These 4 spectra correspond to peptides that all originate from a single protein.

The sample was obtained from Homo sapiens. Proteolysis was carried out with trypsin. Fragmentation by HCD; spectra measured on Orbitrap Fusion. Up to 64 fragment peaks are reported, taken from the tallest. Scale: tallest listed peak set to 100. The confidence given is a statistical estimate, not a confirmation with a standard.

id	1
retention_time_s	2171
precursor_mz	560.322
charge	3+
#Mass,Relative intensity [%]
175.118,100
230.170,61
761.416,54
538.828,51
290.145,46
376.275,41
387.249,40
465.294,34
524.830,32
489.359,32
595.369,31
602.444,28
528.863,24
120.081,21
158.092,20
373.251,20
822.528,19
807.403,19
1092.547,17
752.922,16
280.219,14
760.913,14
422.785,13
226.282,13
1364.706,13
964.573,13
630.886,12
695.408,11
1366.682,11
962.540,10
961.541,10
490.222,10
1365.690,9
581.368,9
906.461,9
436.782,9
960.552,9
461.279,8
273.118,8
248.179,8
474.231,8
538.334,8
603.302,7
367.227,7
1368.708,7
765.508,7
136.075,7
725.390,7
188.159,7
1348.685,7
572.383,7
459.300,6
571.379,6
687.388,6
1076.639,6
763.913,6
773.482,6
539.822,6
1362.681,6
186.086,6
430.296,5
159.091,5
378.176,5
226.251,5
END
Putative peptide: [+229.1629]-K[+229.1629]GEVGFLAEDR [confident, 99%]
Peak identities:
175.118 → y1
230.170 → tag ion
538.828 → b6^2
290.145 → y2
387.249 → b3^2
465.294 → b5^2
595.369 → b7^2
120.081 → imm. F
158.092 → y1-NH3
807.403 → y7
752.922 → b10^2
630.886 → b8^2
695.408 → b9^2
490.222 → y4
906.461 → y8
436.782 → b4^2
273.118 → y2-NH3
603.302 → y5
1076.639 → b6
773.482 → b3

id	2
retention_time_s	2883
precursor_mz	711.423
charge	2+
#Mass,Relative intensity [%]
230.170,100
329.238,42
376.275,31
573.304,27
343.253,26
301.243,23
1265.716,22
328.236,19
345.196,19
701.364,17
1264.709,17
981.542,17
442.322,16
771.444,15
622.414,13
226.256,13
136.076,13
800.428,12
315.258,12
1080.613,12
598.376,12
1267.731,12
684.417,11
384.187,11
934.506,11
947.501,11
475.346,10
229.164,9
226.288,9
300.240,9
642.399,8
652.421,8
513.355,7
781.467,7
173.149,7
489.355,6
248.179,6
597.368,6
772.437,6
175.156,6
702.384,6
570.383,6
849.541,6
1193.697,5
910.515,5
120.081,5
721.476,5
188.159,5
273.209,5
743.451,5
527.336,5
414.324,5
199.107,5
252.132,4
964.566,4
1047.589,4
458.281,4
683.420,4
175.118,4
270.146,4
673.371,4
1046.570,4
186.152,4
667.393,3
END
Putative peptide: [+229.1629]-DIDQVFVK[+229.1629] [confident, 99%]
Peak identities:
230.170 → tag ion
376.275 → y1
573.304 → b3
345.196 → b1
701.364 → b4
622.414 → y3
800.428 → b5
947.501 → b6
475.346 → y2
772.437 → a5
849.541 → y5
120.081 → imm. F
721.476 → y4
964.566 → y6
458.281 → b2
673.371 → a4
1046.570 → b7

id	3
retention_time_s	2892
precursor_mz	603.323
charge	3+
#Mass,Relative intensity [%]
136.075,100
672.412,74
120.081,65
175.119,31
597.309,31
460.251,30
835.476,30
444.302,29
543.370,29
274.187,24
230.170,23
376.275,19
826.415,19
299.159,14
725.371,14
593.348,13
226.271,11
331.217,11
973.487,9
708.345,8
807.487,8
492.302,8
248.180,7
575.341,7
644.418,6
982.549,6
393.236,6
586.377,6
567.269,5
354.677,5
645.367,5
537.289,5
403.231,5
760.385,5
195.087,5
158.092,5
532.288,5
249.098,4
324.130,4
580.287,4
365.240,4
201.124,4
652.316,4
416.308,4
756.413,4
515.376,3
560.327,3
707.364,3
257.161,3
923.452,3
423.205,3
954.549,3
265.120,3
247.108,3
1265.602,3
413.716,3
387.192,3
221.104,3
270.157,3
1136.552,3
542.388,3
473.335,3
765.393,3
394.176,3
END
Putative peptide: [+229.1629]-TLVEYFTQHGEVR [confident, 99%]
Peak identities:
136.075 → imm. Y
672.412 → b4
120.081 → imm. F
175.119 → y1
597.309 → y5
460.251 → y4
835.476 → b5
444.302 → b2
543.370 → b3
274.187 → y2
230.170 → tag ion
826.415 → y7
299.159 → y5^2
725.371 → y6
331.217 → b1
973.487 → y8
708.345 → y6-NH3
807.487 → a5
644.418 → a4
982.549 → b6
354.677 → y6-NH3^2
403.231 → y3
195.087 → int HG
158.092 → y1-NH3
324.130 → int HGE
580.287 → y5-NH3
416.308 → a2
515.376 → a3
707.364 → y6-H2O
257.161 → y2-NH3
954.549 → a6
1265.602 → y10
413.716 → y7^2
1136.552 → y9

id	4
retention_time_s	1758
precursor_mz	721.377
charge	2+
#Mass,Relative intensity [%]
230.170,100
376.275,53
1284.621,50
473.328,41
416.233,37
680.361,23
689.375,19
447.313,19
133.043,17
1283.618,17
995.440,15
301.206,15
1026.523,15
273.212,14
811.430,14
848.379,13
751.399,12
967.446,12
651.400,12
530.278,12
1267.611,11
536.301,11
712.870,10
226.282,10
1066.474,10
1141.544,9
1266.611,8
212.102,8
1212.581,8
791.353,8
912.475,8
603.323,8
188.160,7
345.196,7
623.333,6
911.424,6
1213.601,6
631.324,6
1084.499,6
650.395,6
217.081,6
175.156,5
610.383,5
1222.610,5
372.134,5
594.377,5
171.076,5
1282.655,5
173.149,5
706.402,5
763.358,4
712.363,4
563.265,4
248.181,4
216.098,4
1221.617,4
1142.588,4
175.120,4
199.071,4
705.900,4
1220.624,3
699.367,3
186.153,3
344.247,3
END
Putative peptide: [+229.1629]-ADNTC[+57.0215]GFAK[+229.1629] [confident, 99%]
Peak identities:
230.170 → tag ion
376.275 → y1
416.233 → b2
447.313 → y2
133.043 → imm. C(cam)
995.440 → b7
301.206 → b1
1026.523 → y7
273.212 → a1
811.430 → y5
848.379 → b6
967.446 → a7
651.400 → y4
530.278 → b3
712.870 → parent-NH3^2
1066.474 → b8
1141.544 → y8
791.353 → b5
912.475 → y6
631.324 → b4
594.377 → y3
763.358 → a5
712.363 → parent-H2O^2

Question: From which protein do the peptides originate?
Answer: DNA-binding protein SMUBP-2 (IGHMBP2, P38935).

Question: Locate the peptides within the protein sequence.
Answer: DIDQVFVK (299-306), KGEVGFLAEDR (585-595), TLVEYFTQHGEVR (625-637), ADNTCGFAK (893-901).

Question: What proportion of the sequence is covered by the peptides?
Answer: 4% (41 of 993 residues).